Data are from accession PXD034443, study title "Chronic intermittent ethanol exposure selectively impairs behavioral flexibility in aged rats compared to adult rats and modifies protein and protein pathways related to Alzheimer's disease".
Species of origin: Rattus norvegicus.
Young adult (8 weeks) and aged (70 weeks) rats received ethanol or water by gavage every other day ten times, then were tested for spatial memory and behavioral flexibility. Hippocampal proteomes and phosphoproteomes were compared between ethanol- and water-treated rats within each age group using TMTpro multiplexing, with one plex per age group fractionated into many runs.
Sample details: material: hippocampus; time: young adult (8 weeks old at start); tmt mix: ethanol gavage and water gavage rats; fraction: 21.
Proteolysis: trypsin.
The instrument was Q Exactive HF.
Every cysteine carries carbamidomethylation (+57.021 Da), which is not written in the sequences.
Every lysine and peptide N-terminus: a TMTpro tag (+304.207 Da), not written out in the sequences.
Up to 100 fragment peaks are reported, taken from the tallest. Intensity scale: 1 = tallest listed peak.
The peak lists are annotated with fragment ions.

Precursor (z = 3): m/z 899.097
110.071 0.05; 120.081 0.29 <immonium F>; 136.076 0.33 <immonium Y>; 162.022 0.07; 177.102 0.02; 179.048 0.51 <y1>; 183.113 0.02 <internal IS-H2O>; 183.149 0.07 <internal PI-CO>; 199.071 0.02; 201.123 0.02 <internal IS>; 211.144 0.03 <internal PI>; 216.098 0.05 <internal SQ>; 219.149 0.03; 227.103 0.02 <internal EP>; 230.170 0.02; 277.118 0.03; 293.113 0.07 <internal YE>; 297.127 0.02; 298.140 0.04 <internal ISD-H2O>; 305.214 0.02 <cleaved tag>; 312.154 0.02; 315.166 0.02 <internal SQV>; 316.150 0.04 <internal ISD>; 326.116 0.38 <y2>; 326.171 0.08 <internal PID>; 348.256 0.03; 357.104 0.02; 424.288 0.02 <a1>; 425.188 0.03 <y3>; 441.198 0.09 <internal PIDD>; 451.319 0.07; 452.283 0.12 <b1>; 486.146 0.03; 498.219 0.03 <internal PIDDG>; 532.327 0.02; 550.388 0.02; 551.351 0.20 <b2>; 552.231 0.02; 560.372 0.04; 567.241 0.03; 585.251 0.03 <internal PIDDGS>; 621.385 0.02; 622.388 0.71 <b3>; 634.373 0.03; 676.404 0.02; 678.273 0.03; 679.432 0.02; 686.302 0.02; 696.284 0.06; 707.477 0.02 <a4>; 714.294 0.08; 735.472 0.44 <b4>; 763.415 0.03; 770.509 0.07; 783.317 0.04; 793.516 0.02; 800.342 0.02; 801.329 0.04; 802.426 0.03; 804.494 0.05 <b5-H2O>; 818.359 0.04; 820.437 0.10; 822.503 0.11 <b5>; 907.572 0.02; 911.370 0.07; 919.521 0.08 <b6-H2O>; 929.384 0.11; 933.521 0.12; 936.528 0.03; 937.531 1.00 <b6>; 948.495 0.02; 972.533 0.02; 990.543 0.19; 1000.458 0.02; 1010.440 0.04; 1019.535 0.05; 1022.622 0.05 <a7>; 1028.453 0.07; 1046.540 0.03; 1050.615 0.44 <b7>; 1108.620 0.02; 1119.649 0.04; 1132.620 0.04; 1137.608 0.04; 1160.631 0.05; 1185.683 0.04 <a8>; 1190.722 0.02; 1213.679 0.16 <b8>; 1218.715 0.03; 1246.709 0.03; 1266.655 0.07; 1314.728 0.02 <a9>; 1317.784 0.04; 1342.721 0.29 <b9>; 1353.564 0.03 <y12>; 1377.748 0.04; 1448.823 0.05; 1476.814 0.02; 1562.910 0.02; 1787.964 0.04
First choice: FVAISDLYEPIDDGSESQVFC (confidence 99%)
Elemental formula: C114[13C]7H180N24[15N]2O41S
Calculated monoisotopic mass: 2694.2696 Da
Intensity explained: 70%
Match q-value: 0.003
Protein match: Rab GDP dissociation inhibitor alpha (Gdi1, P50398)
Order not shown by the fragments: P10-Q18